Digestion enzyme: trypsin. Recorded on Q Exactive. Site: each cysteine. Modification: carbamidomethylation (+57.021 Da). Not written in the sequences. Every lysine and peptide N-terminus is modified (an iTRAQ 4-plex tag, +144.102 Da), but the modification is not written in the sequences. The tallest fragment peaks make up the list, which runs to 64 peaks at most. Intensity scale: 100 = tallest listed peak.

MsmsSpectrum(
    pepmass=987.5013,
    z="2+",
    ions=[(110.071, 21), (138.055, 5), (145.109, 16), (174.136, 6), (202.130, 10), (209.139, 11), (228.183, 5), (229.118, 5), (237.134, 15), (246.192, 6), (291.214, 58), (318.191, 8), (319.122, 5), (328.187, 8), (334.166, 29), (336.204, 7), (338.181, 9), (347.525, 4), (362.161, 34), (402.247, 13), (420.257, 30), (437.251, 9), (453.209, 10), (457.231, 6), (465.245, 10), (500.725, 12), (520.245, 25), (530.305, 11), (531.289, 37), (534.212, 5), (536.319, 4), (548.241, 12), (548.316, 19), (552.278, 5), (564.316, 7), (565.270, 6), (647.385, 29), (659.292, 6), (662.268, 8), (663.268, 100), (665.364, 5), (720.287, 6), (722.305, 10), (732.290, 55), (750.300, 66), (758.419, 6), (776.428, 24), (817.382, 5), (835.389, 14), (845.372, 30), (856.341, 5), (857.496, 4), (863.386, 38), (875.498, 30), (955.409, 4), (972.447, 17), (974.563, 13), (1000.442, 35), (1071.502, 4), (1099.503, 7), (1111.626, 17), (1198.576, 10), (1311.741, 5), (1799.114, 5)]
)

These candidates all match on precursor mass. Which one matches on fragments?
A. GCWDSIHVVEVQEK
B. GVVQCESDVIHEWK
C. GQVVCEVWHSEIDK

Select A (GCWDSIHVVEVQEK). Count the b and y ions that match: 19 for A, 2 for B and 2 for C.

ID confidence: almost certain, 99%
Peak labels: [(291.214, "y1"), (420.257, "y2"), (548.316, "y3"), (647.385, "y4"), (776.428, "y5"), (875.498, "y6"), (974.563, "y7"), (1111.626, "y8"), (1311.741, "y10"), (202.130, "b1"), (362.161, "b2"), (548.241, "b3"), (663.268, "b4"), (750.300, "b5"), (863.386, "b6"), (1000.442, "b7"), (500.725, "b7^2+"), (1099.503, "b8"), (1198.576, "b9"), (402.247, "y2-H2O"), (530.305, "y3-H2O"), (531.289, "y3-NH3"), (758.419, "y5-H2O"), (732.290, "b5-H2O"), (845.372, "b6-H2O"), (174.136, "a1"), (334.166, "a2"), (520.245, "a3"), (722.305, "a5"), (835.389, "a6"), (972.447, "a7"), (209.139, "int HV-CO"), (229.118, "int VE"), (237.134, "int HV"), (328.187, "int VVE"), (336.204, "int HVV"), (338.181, "int SIH"), (437.251, "int SIHV"), (453.209, "int DSIH"), (465.245, "int HVVE"), (110.071, "imm. H"), (145.109, "cleaved tag")]